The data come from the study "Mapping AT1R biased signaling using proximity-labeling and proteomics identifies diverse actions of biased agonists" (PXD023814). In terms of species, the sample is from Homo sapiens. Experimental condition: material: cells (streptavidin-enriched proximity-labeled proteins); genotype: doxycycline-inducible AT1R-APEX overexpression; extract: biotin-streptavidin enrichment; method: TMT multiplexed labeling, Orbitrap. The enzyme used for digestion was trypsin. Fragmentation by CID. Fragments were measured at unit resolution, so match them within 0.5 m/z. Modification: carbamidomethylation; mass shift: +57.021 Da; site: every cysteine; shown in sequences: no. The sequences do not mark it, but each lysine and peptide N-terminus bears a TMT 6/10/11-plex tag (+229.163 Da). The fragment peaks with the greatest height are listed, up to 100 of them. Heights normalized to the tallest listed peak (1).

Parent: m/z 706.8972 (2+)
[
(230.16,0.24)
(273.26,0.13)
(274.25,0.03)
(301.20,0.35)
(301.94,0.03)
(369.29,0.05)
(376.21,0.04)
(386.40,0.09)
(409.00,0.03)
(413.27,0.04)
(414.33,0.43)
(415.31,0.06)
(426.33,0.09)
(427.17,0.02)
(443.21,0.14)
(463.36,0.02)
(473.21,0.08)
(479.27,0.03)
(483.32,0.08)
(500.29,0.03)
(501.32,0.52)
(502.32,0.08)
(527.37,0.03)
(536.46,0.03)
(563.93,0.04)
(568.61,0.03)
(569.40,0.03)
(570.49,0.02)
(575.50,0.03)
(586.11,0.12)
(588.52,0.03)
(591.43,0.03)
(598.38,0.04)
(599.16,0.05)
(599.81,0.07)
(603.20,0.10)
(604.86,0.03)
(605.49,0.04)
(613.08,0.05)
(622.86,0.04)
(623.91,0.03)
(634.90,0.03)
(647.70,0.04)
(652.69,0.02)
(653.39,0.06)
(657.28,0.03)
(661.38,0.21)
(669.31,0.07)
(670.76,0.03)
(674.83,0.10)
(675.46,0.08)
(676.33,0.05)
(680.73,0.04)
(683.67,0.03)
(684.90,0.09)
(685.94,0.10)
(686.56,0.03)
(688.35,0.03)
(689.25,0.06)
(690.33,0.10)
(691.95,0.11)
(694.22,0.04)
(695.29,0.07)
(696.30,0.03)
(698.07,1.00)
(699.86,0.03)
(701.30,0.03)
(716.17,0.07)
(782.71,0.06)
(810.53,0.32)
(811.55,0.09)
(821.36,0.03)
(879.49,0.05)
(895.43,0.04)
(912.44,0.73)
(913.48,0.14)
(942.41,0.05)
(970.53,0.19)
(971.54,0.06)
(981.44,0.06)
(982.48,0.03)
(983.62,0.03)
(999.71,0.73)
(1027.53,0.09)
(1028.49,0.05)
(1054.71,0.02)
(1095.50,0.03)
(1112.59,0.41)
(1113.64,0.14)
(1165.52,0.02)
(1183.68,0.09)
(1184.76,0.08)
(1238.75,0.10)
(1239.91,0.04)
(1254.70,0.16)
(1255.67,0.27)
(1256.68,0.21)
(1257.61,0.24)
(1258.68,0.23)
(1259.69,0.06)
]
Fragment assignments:
m/z 443.21: y4
m/z 603.20: y5
m/z 912.44: y8
m/z 999.71: y9
m/z 500.29: y9(2+)
m/z 1112.59: y10
m/z 301.20: b1
m/z 414.33: b2
m/z 501.32: b3
m/z 598.38: b4
m/z 810.53: b6
m/z 970.53: b7
m/z 1027.53: b8
m/z 1238.75: b10
m/z 895.43: y8-17
m/z 981.44: y9-18
m/z 483.32: b3-18
m/z 273.26: a1
m/z 473.21: a3
m/z 386.40: a2 or y3
m/z 698.07: p-18(2+)
m/z 415.31: b2 iso1
m/z 502.32: b3 iso1
m/z 811.55: b6 iso1
m/z 913.48: y8 iso1
m/z 971.54: b7 iso1
m/z 1028.49: b8 iso1
m/z 1113.64: y10 iso1
m/z 1239.91: b10 iso1
Proposed sequence: ALSPVICGPNR, near certain, 99%
Calculated mass: 1411.7809 Da; Explained intensity: 58%; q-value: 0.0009; Protein's organism: Homo sapiens; Precursor neutral mass: 1411.780 Da; Peptide ends: one end was not made by the enzyme; Order taken from the database: V5-I6, P9-N10